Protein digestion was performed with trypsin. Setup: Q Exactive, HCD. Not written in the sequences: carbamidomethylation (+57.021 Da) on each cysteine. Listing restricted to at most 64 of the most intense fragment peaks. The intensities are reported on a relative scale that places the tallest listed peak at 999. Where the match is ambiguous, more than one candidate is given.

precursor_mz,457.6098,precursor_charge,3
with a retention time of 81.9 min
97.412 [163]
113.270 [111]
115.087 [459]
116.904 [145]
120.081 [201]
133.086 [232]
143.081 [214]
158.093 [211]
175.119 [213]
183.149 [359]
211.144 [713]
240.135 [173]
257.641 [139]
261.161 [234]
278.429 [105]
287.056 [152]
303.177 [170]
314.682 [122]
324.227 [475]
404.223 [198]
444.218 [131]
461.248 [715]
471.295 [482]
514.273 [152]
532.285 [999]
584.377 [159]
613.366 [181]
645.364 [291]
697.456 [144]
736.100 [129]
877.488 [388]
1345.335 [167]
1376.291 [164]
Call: AAPLIFLIAGTGAR
ID confidence: 99%
Not ruled out: nothing close
PTMs: none; Intensity explained: 77%; Bond coverage: 9 of 13; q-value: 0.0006; Neutral mass: 1369.808 Da; Stretches of unproven order: L4-F6, G12-A13
Assigned peaks: 115.087 = a2, 120.081 = imm(F), 143.081 = b2, 158.093 = y1-17, 175.119 = y1, 183.149 = int PL-28, 211.144 = int PL, 240.135 = b3, 257.641 = y6-18^2, 261.161 = int IF, 303.177 = y3, 324.227 = int PLI, 404.223 = y4, 444.218 = y5-17, 461.248 = y5, 471.295 = int PLIF, 514.273 = y6-18, 532.285 = y6, 584.377 = int PLIFL, 613.366 = b6, 645.364 = y7